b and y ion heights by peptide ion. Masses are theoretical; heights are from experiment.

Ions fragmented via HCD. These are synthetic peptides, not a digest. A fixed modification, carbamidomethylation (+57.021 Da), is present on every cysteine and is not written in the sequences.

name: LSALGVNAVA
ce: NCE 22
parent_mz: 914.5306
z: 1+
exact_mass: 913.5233
productMz: [189.123,260.160,272.160,374.203,385.245,442.266,473.272,530.293,541.334,643.377,655.377,714.414,726.414,801.446,825.483]
rel: [1,1,2,4,3,6,5,9,39,16,19,10,83,1,100]
label: ["y2","y3","b3","y4","b4","b5","y5","y6","b6","y7","b7","y8","b8","y9","b9"]

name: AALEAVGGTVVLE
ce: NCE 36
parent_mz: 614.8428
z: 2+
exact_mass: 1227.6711
productMz: [143.081,148.060,256.166,261.145,385.208,456.245,555.314,612.335,669.357,770.404]
rel: [12,99,21,100,35,33,33,8,5,13]
label: ["b2","y1","b3","y2","b4","b5","b6","b7","b8","b9"]

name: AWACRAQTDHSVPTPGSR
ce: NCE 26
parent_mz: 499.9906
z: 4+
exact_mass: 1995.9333
productMz: [175.119,208.616,258.124,262.151,307.666,319.172,329.161,357.201,385.191,399.845,416.225,428.856,461.879,469.246,494.230,517.273,527.912,556.934,560.263,577.283,580.613,599.265,614.326,641.313,642.639,642.781,676.831,692.315,713.394,791.365,800.426,1060.463]
rel: [2,18,26,1,18,7,1,1,1,1,53,4,3,1,2,3,1,6,1,1,100,5,44,1,12,18,1,28,2,4,2,1]
label: ["y1","y4++","b2","y2","y6++","y3","b3","y7++","y11+++","b10+++","y4","b11+++","b12+++","y9++","b13+++","y5","b14+++","y15+++","b15+++","y11++","y16+++","b10++","y6","y12++","y17+++","b11++","y13++","b12++","y7","b14++","y8","b9"]

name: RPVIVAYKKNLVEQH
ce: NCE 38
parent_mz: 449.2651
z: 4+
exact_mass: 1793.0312
productMz: [156.077,177.118,233.660,254.161,256.627,283.195,284.135,353.230,410.559,413.178,434.238,466.314,498.285,512.246,528.340,565.382,579.817,585.361,615.336,625.330,636.419,641.903,664.870,691.438,739.373,799.482,867.468,927.577,995.563,1158.627]
rel: [66,1,1,17,1,1,6,100,1,13,2,77,7,9,1,12,4,2,6,3,4,1,1,1,6,2,8,1,2,1]
label: ["y1","b3++","b4++","b2","y4++","b5++","y2","b3","y10+++","y3","y7++","b4","y8++","y4","b9++","b5","y9++","b10++","y10++","y5","b6","b11++","y11++","b12++","y6","b7","y7","b8","y8","y9"]

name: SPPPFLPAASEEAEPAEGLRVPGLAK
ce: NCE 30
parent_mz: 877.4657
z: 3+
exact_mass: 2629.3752
productMz: [147.113,185.092,218.150,282.145,455.795,485.308,526.266,584.377,604.362,639.350,668.883,704.401,740.478,768.923,833.444,876.960,878.477,910.583,912.479,947.997,996.523,1053.066,1126.600,1175.126,1207.716,1223.652,1336.758,1407.795,1423.674,1536.838]
rel: [6,8,6,2,2,9,2,1,22,12,2,2,1,2,2,3,100,4,3,3,41,5,3,10,19,8,3,3,2,1]
label: ["y1","b2","y2","b3","y9++","y5","b5","y6","y12++","b6","y13++","y14++","y7","y15++","y16++","y17++","b9","y9","y18++","y19++","y20++","y21++","y22++","y23++","y12","y24++","y13","y14","b14","y15"]

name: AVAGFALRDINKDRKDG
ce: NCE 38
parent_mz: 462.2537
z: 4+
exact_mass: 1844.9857
productMz: [171.113,191.066,238.135,240.133,242.150,295.648,319.161,359.696,416.717,467.592,473.259,475.262,516.615,517.277,530.773,535.622,559.301,590.289,608.823,665.365,700.884,718.384,774.418,802.929,832.427,838.447,945.511,1060.538]
rel: [62,3,2,4,3,1,11,8,10,4,12,47,12,4,3,11,8,38,12,33,100,24,37,74,20,10,9,7]
label: ["b2","y2","y4++","y6+++","b3","y5++","y3","y6++","y7++","y12+++","y8++","y4","y13+++","b6","y9++","y14+++","y15+++","y5","y10++","y11++","y12++","y6","y13++","y14++","y7","y15++","y8","y9"]

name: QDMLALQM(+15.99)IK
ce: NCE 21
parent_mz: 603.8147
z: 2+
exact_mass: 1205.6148
productMz: [147.113,244.093,260.197,375.133,407.232,416.752,488.217,535.291,559.254,648.375,719.412,832.496,963.537,1060.517,1078.563]
rel: [16,31,5,27,12,6,18,42,11,74,100,27,27,4,6]
label: ["y1","b2","y2","b3","y3","y7++","b4","y4","b5","y5","y6","y7","y8","b9","y9"]

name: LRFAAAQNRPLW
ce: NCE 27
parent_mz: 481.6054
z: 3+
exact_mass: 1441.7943
productMz: [205.097,244.653,270.192,280.171,315.690,318.181,379.719,407.222,415.234,417.261,436.741,442.741,488.298,514.791,559.335,563.317,571.335,619.859,630.372,665.362,685.378,758.431,813.437,872.474,884.474,955.511]
rel: [28,1,2,4,9,2,1,2,6,2,1,1,12,28,44,5,8,100,29,1,44,4,14,1,2,1]
label: ["y1","b4++","b2","b5++","b6++","y2","b7++","y6++","y3","b3","b8++","y7++","b4","b9++","b5","b10++","y4","b11++","b6","y11++","y5","b7","y6","b8","y7","y8"]

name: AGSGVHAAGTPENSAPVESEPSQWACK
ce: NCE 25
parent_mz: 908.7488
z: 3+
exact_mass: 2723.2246
productMz: [147.113,273.119,307.143,372.188,378.181,438.705,453.725,509.247,518.246,564.260,575.268,580.284,611.264,618.784,651.321,654.302,660.798,692.318,702.829,708.342,709.324,744.843,752.363,779.350,788.359,809.390,816.884,845.380,860.400,876.403,924.922,958.428,1005.446,1035.485,1092.478,1149.528,1174.033,1209.552,1221.521,1236.560,1289.567,1307.597,1320.589,1417.642,1488.679,1503.719,1575.711]
rel: [4,2,13,1,15,8,1,6,5,13,11,8,2,31,10,14,1,3,7,4,100,9,4,4,1,38,5,1,3,76,3,4,11,12,27,5,2,1,23,7,18,59,6,68,3,2,1]
label: ["y1","b4","y2","b5","y3","y7++","b11++","b6","b12++","y4","b13++","b7","y10++","b14++","b8","b15++","y11++","y5","b16++","b9","y12++","y13++","b17++","y6","y14++","b10","b18++","y15++","b19++","y7","b20++","y17++","y8","b12","y9","b13","b24++","b25++","y10","b14","b26++","b15","y11","y12","y13","b17","y14"]

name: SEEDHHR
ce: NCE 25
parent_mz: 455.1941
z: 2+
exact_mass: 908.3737
productMz: [175.119,217.082,282.635,312.178,346.124,347.157,411.678,449.237,461.151,564.264,598.210,693.306,735.269]
rel: [61,71,9,63,11,63,27,68,13,48,26,100,23]
label: ["y1","b2","y4++","y2","b3","y5++","y6++","y3","b4","y4","b5","y5","b6"]

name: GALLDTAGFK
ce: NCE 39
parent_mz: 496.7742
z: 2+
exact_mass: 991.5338
productMz: [129.066,147.113,242.150,294.181,351.203,422.240,468.263,523.287,638.314,751.398,864.483]
rel: [40,88,55,37,57,33,19,58,100,82,14]
label: ["b2","y1","b3","y2","y3","y4","y9++","y5","y6","y7","y8"]

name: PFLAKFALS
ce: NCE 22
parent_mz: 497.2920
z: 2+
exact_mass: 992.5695
productMz: [106.050,219.134,245.128,290.171,358.213,388.229,429.250,437.239,444.771,448.766,557.345,565.334,636.372,704.413,749.456,775.450,888.534,896.524]
rel: [13,10,70,1,24,5,13,4,67,3,4,11,39,4,100,16,20,35]
label: ["y1","y2","b2","y3","b3","b7++","b4","y4","b8++","y8++","b5","y5","y6","b6","y7","b7","b8","y8"]

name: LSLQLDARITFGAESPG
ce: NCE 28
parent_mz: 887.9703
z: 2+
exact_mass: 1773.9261
productMz: [173.092,201.123,260.124,442.266,758.412,897.515,1010.599,1034.526,1105.564,1111.647,1220.591,1258.715,1386.774,1515.817,1574.817,1602.849]
rel: [100,14,30,7,6,8,8,5,10,13,11,11,10,25,6,32]
label: ["y2","b2","y3","b4","b14++","b8","b9","y10","y11","b10","y12","b11","b13","b14","y15","b15"]